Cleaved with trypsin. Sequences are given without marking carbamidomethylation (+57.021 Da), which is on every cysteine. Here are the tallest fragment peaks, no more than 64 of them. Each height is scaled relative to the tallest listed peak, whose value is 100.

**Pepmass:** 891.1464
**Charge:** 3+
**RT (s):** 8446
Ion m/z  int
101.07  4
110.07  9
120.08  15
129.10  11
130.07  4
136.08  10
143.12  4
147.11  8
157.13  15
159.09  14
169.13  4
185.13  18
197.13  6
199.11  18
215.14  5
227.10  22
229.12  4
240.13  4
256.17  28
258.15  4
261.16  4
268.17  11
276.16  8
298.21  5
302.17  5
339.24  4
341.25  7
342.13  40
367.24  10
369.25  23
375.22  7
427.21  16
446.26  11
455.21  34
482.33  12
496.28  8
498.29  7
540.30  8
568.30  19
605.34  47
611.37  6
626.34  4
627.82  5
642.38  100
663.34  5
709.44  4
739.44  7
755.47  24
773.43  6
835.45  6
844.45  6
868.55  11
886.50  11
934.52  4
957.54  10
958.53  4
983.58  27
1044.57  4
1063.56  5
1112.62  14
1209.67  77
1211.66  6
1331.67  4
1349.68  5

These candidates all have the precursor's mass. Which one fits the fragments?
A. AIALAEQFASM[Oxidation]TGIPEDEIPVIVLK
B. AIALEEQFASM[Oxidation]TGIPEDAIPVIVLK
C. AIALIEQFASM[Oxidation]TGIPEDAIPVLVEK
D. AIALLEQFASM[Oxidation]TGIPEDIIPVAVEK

Candidate D. Counting the matched b and y ions gives 6 for A, 5 for B, 18 for C and 21 for D.

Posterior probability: 99%
Peaks accounted for: 642.38 = y6; 1209.67 = y11; 605.34 = y11^2+; 342.13 = internal PED; 455.21 = internal IPED; 256.17 = b3; 983.58 = y9; 755.47 = y7; 369.25 = b4; 227.10 = internal PE; 568.30 = internal PEDII; 185.13 = b2; 199.11 = internal PE-CO; 120.08 = F immonium; 157.13 = a2; 1112.62 = y10; 482.33 = b5; 446.26 = y4; 268.17 = internal GIP; 129.10 = y1-H2O; 886.50 = b8; 868.55 = y8; 957.54 = b9; 367.24 = internal PVAV; 147.11 = y1; 496.28 = internal PVAVE; 276.16 = y2; 375.22 = y3; 739.44 = b7; 341.25 = a4; 197.13 = internal PV; 611.37 = b6; 298.21 = internal IAL; 1349.68 = b13; 101.07 = Q immonium; 1331.67 = b13-H2O; 1044.57 = b10; 169.13 = internal PV-CO; 229.12 = internal DI; 258.15 = y2-H2O